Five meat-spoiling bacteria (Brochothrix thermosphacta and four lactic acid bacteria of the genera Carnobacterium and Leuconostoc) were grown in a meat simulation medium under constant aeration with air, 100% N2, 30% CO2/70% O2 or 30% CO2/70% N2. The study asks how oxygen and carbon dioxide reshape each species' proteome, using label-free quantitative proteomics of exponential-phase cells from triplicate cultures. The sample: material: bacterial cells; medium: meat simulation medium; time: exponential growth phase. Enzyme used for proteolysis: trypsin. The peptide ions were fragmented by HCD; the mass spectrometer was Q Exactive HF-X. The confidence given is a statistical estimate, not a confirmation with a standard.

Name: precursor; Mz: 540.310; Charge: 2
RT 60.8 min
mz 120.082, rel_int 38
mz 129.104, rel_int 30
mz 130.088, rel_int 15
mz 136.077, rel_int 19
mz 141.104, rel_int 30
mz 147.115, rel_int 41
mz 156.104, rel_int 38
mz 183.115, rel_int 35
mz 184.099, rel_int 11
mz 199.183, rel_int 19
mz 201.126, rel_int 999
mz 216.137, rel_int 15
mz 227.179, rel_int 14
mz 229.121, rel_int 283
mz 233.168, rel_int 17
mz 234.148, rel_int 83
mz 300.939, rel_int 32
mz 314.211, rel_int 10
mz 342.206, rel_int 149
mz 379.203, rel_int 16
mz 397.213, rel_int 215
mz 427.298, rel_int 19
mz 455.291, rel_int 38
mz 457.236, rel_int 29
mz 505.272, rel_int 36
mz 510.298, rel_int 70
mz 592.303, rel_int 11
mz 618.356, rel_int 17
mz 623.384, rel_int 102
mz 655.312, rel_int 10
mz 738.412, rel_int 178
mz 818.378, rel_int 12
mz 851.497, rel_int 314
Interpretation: DILDLIYSK
Assignment confidence: high, 99%
Formula: C50H82N10O16 | Intensity explained: 91% | Backbone bonds with an ion: 7 of 8 | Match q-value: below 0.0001 | Neutral mass: 1078.605 Da | Order taken from the database: D1-I2
Marked peaks: 147.12 -> y_1, 234.15 -> y_2, 397.21 -> y_3, 510.30 -> y_4, 623.38 -> y_5, 738.41 -> y_6, 851.50 -> y_7, 229.12 -> b_2, 342.21 -> b_3, 457.24 -> b_4, 129.10 -> y_1-H2O, 130.09 -> y_1-NH3, 216.14 -> y_2-H2O, 379.20 -> y_3-H2O, 201.13 -> a_2, 314.21 -> a_3, 199.18 -> IL-CO internal, 227.18 -> IL internal, 455.29 -> ILDL internal, 505.27 -> DLIY internal, 136.08 -> Y immonium